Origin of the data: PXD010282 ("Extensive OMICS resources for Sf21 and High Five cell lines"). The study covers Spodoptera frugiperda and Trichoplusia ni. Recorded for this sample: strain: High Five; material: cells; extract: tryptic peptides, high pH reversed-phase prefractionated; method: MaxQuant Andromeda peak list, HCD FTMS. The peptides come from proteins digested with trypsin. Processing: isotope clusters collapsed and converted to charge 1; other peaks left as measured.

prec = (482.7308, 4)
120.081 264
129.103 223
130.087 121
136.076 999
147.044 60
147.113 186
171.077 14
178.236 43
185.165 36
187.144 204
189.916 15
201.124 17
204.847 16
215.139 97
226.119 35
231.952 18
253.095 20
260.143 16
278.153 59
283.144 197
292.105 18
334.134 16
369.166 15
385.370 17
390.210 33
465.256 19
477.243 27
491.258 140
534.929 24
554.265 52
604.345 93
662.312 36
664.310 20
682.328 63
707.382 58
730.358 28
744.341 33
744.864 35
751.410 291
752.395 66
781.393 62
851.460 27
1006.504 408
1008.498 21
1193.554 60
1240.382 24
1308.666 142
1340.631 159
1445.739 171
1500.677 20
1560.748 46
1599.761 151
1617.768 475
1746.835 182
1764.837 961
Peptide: YFGDHSSKPQVQEFMK
Estimated confidence: 0.99
PTMs: none; Formula: C87H126N22O26S; Mass error: +0.3 ppm; Bonds covered: 10 of 15; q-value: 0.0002; From protein: Proline dehydrogenase (LOC113503213, A0A7E5WJN1); Location: 284-299; Precursor neutral mass: 1926.894 Da
Identified fragments: 147.113 = y_1; 278.153 = y_2; 554.265 = y_4; 682.328 = y_5; 781.393 = y_6; 1006.504 = y_8; 1308.666 = y_11; 1560.748 = y_13; 1617.768 = y_14; 1764.837 = y_15; 129.103 = y_1-H2O; 130.087 = y_1-NH3; 260.143 = y_2-H2O; 664.310 = y_5-H2O; 1599.761 = y_14-H2O; 1746.835 = y_15-H2O; 283.144 = a_2; 226.119 = int PQ; 253.095 = int DH; 120.081 = F immonium; 136.076 = Y immonium